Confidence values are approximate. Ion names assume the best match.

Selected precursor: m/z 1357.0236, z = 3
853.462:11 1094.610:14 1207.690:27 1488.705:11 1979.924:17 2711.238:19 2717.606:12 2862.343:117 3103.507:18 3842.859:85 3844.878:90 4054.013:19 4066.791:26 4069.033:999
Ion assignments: 1979.92 is y16, 2862.34 is y25, 3103.51 is y27, 3842.86 is y34, 853.46 is b8, 1094.61 is b10, 1207.69 is b11, 4069.03 is parent
Likeliest peptide: IIPTLEEGLQLPSPTATSQLPLESDAVEC(pam)LNYQHYK, 0.60
Neutral mass: 4068.049 Da

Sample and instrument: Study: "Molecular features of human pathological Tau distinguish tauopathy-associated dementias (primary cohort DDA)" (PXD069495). Sample from Homo sapiens. Recorded for this sample: material: cerebral cortex; clinical group: chronic traumatic encephalopathy; extract: sarkosyl-insoluble fraction. Digest: trypsin. The instrument was timsTOF Pro.